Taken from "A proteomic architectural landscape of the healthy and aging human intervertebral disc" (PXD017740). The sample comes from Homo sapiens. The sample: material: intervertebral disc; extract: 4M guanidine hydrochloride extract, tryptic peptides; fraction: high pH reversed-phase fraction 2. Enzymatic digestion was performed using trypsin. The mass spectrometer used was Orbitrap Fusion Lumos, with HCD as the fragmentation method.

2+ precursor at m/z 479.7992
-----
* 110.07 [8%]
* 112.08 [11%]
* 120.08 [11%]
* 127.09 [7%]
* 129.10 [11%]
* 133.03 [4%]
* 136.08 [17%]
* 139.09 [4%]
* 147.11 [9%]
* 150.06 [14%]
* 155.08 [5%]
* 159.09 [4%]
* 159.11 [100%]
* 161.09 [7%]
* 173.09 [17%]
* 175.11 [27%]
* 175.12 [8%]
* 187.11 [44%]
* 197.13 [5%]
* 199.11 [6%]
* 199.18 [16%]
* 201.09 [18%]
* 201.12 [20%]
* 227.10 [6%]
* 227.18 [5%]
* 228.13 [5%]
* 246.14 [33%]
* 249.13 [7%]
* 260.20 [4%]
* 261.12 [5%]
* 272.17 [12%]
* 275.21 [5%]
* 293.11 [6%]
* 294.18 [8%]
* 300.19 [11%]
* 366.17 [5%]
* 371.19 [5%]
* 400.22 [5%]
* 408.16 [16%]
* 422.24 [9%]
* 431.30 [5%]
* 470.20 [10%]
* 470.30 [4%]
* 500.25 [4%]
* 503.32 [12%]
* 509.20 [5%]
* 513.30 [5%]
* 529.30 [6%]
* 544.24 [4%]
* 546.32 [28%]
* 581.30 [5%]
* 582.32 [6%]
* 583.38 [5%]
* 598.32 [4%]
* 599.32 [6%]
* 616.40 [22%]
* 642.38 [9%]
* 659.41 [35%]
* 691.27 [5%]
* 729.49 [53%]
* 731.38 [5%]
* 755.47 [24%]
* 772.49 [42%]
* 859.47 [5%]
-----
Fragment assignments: 129.10 is y1-H2O+, 147.11 is y1+, 159.11 is a2+, 187.11 is b2+, 260.20 is y2+, 300.19 is b3+, 400.22 is int. LDK(+43.01), 431.30 is y3+, 513.30 is int. LLDK(+43.01), 529.30 is y4-NH3+, 546.32 is y4+, 642.38 is y5-NH3+, 659.41 is y5+, 755.47 is y6-NH3+, 772.49 is y6+
Top candidate: SVLLDK(+43.01)IK
Estimated confidence: very likely, 90%
Alternatives: -
PTMs: carbamylation on K6
Chemical formula: C43H79N11O13
Monoisotopic mass: 957.5859 Da
Precursor mass error: -2.1 ppm
Bonds covered: 6 of 7
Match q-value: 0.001